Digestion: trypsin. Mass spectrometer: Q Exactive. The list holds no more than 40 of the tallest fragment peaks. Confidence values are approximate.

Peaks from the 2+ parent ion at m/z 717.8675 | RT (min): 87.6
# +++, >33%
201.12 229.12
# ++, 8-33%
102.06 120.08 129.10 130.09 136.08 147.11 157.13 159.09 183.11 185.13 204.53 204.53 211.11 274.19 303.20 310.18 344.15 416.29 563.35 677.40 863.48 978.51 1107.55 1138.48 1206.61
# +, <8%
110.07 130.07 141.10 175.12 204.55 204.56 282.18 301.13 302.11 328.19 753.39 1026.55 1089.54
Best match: EVVEDWNFLGVK - 0.99
PTMs: none
Elemental formula: C67H99N15O20
Monoisotopic mass: 1433.7191 Da
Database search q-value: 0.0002
Observed mass: 1433.720 Da
Marked peaks: 201.12 is a2; 229.12 is b2; 978.51 is y8; 120.08 is imm F; 1107.55 is y9; 303.20 is y3; 147.11 is y1; 863.48 is y7; 1206.61 is y10; 102.06 is a1; 211.11 is b2-H2O; 416.29 is y4; 677.40 is y6; 130.09 is y1-NH3; 129.10 is y1-H2O; 310.18 is b3-H2O; 159.09 is imm W; 344.15 is VED internal; 563.35 is y5; 301.13 is WN internal; 302.11 is DW internal; 1089.54 is y9-H2O; 328.19 is b3